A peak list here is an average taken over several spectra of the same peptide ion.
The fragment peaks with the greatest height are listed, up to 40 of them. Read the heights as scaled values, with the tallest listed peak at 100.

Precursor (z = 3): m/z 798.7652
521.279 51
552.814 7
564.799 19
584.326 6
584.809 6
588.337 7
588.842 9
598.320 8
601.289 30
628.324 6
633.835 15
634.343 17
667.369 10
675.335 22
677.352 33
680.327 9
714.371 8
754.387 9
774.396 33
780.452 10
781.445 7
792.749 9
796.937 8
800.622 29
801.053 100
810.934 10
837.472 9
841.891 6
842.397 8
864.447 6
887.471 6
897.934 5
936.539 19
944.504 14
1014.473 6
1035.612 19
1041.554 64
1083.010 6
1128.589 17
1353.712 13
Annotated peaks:
675.335 y6+
774.396 y7+
887.471 y8+
944.504 y9+
1041.554 y10+
521.279 y10++
1128.589 y11+
564.799 y11++
680.327 y13++
864.447 y17++
667.369 b7+
780.452 b8+
837.472 b9+
936.539 b10+
1035.612 b11+
598.320 b12++
633.835 b13++
1353.712 b14+
677.352 b14++
754.387 b16++
810.934 b17++
792.749 p-H2O+++
634.343 b13++ isotope
781.445 b8+ isotope
Top hit: KIPAEAGIGVVC[Carbamidomethyl]ASPGIVDTNVAR - 99%
Modifications: carbamidomethylation on C12 | Formula: C103H176N30O33S | Share of listed intensity explained: 63%

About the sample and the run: The material is from Zea mays. Which fragmentation method? CID.